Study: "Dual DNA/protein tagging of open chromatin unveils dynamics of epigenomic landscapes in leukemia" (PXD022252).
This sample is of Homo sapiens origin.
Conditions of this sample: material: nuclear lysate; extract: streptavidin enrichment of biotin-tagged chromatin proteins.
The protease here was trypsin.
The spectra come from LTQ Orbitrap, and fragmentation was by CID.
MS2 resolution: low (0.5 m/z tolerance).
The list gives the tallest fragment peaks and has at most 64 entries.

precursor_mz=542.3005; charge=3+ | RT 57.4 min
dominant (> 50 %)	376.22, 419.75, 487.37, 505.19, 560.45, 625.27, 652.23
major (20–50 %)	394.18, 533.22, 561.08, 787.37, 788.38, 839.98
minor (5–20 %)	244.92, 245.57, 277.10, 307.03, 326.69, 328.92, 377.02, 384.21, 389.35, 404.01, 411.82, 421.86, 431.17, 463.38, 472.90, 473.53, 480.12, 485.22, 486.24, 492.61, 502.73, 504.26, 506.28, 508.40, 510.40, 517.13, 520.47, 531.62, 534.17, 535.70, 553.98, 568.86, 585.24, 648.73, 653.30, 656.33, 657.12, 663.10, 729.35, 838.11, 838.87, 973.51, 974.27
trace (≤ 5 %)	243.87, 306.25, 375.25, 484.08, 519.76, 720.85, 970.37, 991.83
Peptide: [+229.1629]-GAAQVMWFEK[+229.1629] (0.99)
Molecular formula: C70[13C]8H119N15[15N]2O18S; Theoretical neutral mass: 1623.8849 Da; Error: -3.2 ppm; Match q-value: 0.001; Neutral mass: 1623.880 Da; Residues whose order the peaks leave open: G1-V5
Interpreted peaks: 326.69 -> y3²⁺, 328.92 -> b5²⁺, 376.22 -> y1, 394.18 -> b6²⁺, 419.75 -> y4²⁺, 485.22 -> y5²⁺, 487.37 -> b7²⁺, 505.19 -> y2, 506.28 -> y2 13C, 560.45 -> b8²⁺, 625.27 -> b9²⁺, 652.23 -> y3, 653.30 -> y3 13C, 656.33 -> b5, 787.37 -> b6, 788.38 -> b6 13C, 973.51 -> b7